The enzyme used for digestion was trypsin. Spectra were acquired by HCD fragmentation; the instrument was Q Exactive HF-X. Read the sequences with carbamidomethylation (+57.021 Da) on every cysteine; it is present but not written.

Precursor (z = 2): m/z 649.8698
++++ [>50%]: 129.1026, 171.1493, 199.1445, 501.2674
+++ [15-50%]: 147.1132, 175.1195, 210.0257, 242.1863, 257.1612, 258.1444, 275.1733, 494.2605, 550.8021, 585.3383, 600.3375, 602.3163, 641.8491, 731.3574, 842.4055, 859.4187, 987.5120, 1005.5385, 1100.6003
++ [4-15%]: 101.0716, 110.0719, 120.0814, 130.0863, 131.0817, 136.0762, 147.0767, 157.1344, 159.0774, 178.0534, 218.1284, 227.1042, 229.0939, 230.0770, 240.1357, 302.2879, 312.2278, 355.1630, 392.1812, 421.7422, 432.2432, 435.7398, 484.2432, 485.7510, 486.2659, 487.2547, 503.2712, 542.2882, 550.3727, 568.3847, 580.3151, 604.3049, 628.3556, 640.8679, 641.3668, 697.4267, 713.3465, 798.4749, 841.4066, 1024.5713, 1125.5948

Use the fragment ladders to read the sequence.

Precursor (2+) at m/z 649.8698: neutral mass 1297.725 Da.

For the y series, read from the C-terminus and start from water plus a proton (19.018):
y1 147.1132: +128.0954 = K
y2 275.1733: +128.0601 = Q
y4 501.2674: +226.0941 = a gap (could be E + P, in either order)
y5 602.3163: +101.0489 = T
y6 731.3574: +129.0411 = E
y7 859.4187: +128.0613 = Q
y8 987.5120: +128.0933 = K
y9 1100.6003: +113.0883 = L/I
Spacing between the final y ion and MH+: 198.13 = a mass that would fit V + V

b ions in order from the N-terminus, measured from a proton (1.007):
b2 199.1445: +198.1372 = a mass that would fit V + V
b3 312.2278: +113.0833 = L/I
b5 568.3847: +256.1569 = a gap (could be K + Q, in either order)
b6 697.4267: +129.0420 = E
b7 798.4749: +101.0482 = T
b9 1024.5713: +226.0964 = a gap (could be E + P, in either order)
From the last b ion up to MH+ less water: 256.15 = a gap (could be K + Q, in either order)

Combined: {198.1372}LKQET{226.0964}QK. These steps give only the mass of each gap. L stands for leucine or isoleucine, which have the same mass.

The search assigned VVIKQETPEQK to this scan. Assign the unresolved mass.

VV accounts for the 198.1372 gap (calc. 198.137).
PE accounts for the 226.0964 gap (calc. 226.095).
Total: 1297.724 Da calculated, 1297.725 Da from the precursor.

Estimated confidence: 99%
Peaks accounted for: y1-H2O at 129.1026, b2 at 199.1445, a2 at 171.1493, y4 at 501.2674, y7 at 859.4187, y9²⁺ at 550.8021, y8 at 987.5120, y8²⁺ at 494.2605, internal IK at 242.1863, y9 at 1100.6003, y1 at 147.1132, y2-NH3 at 258.1444, y2 at 275.1733, y5 at 602.3163, y10²⁺ at 600.3375, y2-H2O at 257.1612, y6 at 731.3574, b7 at 798.4749, b3 at 312.2278, y1-NH3 at 130.0863, y7-H2O at 841.4066, immonium Q at 101.0716, b6 at 697.4267, b9 at 1024.5713, y6-H2O at 713.3465, internal PEQ at 355.1630, b5 at 568.3847, y9-NH3²⁺ at 542.2882, y8-NH3²⁺ at 485.7510, internal PE at 227.1042, parent-H2O²⁺ at 640.8679, y4-NH3 at 484.2432, b5-H2O at 550.3727, internal KQET at 487.2547